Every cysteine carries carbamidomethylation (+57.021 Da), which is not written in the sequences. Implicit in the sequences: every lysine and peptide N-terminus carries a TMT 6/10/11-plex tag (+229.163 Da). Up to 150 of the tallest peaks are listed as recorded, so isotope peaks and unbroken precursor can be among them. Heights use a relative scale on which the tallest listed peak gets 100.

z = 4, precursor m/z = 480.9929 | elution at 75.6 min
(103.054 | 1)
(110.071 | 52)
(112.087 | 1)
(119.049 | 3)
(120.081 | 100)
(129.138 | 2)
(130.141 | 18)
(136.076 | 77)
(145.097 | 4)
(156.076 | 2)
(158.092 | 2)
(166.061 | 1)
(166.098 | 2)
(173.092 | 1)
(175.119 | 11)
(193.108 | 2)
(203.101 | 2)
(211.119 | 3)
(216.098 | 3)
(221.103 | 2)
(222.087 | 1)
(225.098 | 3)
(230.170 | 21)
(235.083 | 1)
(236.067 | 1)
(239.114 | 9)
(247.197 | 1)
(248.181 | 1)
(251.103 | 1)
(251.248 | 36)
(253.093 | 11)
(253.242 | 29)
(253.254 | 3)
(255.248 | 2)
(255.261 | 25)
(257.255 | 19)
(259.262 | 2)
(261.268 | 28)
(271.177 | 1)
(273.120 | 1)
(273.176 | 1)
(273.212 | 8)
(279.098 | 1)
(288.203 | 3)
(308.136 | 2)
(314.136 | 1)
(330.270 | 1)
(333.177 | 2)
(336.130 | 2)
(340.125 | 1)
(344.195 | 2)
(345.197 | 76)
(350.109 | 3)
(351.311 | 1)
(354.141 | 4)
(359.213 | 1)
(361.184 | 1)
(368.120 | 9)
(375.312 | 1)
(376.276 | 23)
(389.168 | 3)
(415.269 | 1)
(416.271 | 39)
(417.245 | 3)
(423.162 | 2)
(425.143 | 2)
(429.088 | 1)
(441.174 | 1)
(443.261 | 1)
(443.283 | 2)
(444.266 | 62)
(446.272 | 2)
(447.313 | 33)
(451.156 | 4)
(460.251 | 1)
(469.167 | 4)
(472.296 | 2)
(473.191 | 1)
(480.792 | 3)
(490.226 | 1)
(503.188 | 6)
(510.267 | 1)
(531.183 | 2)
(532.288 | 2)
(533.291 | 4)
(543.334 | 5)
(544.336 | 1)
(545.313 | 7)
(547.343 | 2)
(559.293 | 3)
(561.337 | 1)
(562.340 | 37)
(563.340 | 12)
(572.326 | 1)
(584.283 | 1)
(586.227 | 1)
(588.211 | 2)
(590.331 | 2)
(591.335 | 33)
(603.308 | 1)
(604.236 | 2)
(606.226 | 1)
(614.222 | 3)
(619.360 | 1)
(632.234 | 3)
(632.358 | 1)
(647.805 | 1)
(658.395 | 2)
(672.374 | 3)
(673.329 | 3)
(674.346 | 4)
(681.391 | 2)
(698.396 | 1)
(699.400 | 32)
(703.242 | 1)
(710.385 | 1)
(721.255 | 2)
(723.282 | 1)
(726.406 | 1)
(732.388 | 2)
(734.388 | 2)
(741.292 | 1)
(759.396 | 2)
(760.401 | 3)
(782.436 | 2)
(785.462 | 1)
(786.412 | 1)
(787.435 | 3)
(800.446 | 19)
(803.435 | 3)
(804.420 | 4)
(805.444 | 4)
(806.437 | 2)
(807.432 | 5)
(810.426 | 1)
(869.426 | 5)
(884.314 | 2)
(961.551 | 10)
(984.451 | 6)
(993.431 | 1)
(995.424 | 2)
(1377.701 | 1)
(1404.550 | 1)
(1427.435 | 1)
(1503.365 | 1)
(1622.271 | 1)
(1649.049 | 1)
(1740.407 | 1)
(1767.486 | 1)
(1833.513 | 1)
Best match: DVFYDDHTHDAK
Reliability: almost certain, 99%
Other candidates: n/a
Mods: only the fixed ones | Molecular formula: C80[13C]8H127N19[15N]2O27 | Calculated mass: 1919.9419 Da | Backbone bonds with an ion: 11 of 11 | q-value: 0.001 | Taxon: Mytilus galloprovincialis | Neutral mass: 1919.942 Da
Peak labels:
ion	m/z
y1	376.276
y2	447.313
y3	562.340
y4	699.400
y5	800.446
y8++	584.283
b1	345.197
b2	444.266
b3	591.335
b5	869.426
b6	984.451
y3-NH3	545.313
y4-H2O	681.391
y5-H2O	782.436
y6-H2O++	460.251
a2	416.271
int. HT-CO	211.119
int. HT-H2O	221.103
int. DH-CO	225.098
int. HT	239.114
int. YD-CO	251.103
int. DH	253.093
int. YD	279.098
int. DHT-H2O	336.130
int. DHT	354.141
int. DDH	368.120
int. DDHT	469.167
int. YDDH	531.183
immonium H	110.071
immonium F	120.081
immonium Y	136.076
cleaved tag	230.170
tag reporter	129.138
tag reporter	130.141
y3 iso1	563.340

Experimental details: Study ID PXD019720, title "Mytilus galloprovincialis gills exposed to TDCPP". organism=Mytilus galloprovincialis. Sample details: run type: fraction series; material: gills; mixed conditions: control, solvent control (acetone) and TDCPP 10 µg/L at 7 and 28 days; extract: high pH reversed-phase peptide fraction; fraction: fraction 2. Enzyme: trypsin. Spectrometer: LTQ Orbitrap Elite.